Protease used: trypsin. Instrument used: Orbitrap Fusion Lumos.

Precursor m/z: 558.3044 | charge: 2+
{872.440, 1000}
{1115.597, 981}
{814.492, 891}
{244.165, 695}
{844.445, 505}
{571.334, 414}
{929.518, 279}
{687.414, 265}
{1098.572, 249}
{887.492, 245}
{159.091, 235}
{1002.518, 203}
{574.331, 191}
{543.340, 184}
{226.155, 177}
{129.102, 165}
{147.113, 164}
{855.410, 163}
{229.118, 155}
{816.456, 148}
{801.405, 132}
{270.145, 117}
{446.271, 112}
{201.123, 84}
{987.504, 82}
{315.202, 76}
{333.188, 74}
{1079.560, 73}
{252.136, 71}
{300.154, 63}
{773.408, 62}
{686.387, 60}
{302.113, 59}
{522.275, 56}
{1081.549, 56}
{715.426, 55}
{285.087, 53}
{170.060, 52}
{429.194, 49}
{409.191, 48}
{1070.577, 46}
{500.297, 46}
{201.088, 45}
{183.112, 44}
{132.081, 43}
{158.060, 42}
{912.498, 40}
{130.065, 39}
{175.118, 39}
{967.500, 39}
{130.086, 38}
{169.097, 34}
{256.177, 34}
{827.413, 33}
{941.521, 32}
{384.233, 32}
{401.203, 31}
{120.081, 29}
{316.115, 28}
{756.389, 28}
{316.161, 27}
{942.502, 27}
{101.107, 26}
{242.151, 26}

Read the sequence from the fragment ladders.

Taking the precursor at m/z 558.3044 with its charge of 2+, we get a neutral mass of 1114.594 Da.

y ladder (C-terminus first), start = water + proton (19.018):
y1 175.118: +156.100 = R
y3 333.188: +158.070 = perhaps A + S, or G + T (order unknown)
y4 446.271: +113.083 = L/I
y5 574.331: +128.060 = Q
y6 687.414: +113.083 = L/I
y7 816.456: +129.042 = E
y8 887.492: +71.036 = A
y9 1002.518: +115.026 = D
From the final y ion to the whole peptide (MH+): 113.08 = L/I

b series (read from the N-terminus; start 1.007, a proton):
b2 229.118: +228.111 = perhaps D + L/I, or E + V, or M + P (order unknown)
b3 300.154: +71.036 = A
b4 429.194: +129.040 = E

So far the sequence reads LDAELQL<158.070>R, with masses in place of the unread parts. I and L are not distinguished.

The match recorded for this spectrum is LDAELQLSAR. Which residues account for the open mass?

SA weighs 158.069, for the gap of 158.070.
Its calculated mass is 1114.598 Da, and the precursor gives 1114.594.

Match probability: 0.99
Marked peaks: 1115.60 is precursor, 687.41 is y6, 887.49 is y8, 1002.52 is y9, 574.33 is y5, 229.12 is b2, 816.46 is y7, 446.27 is y4, 201.12 is a2, 333.19 is y3, 300.15 is b3, 429.19 is b4, 175.12 is y1, 401.20 is a4, 316.16 is y3-NH3